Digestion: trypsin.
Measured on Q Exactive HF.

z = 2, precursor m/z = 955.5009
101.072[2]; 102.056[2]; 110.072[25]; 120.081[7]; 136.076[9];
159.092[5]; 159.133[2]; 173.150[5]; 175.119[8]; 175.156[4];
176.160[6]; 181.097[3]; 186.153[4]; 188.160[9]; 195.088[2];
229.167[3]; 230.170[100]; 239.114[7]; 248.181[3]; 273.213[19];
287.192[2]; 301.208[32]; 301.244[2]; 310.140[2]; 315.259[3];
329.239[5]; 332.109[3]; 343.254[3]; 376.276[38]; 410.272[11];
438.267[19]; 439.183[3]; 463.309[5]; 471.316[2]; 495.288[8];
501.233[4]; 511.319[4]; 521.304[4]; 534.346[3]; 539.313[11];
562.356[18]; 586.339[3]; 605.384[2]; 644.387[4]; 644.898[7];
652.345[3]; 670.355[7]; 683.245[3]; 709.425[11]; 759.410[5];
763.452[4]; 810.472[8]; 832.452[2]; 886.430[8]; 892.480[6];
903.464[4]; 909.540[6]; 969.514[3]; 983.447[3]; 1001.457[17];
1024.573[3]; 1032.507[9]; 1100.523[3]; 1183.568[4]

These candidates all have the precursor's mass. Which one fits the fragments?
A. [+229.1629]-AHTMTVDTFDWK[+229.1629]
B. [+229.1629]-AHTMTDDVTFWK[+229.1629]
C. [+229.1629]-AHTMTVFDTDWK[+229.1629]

Option B, [+229.1629]-AHTMTDDVTFWK[+229.1629]. b and y ion matches: 6 for A, 14 for B and 6 for C.

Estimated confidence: 99%
Peak labels:
imm(H): 110.072
imm(F): 120.081
imm(W): 159.092
cleaved tag: 230.170
int HT: 239.114
a1: 273.213
b1: 301.208
int TDD: 332.109
y1: 376.276
a2: 410.272
b2: 438.267
b7 2+: 501.233
a3: 511.319
b3-H2O: 521.304
b3: 539.313
y2: 562.356
b4-H2O: 652.345
b4: 670.355
y3: 709.425
y4: 810.472
b6: 886.430
y5: 909.540
b7-H2O: 983.447
b7: 1001.457
y6: 1024.573
b8: 1100.523
b9-H2O: 1183.568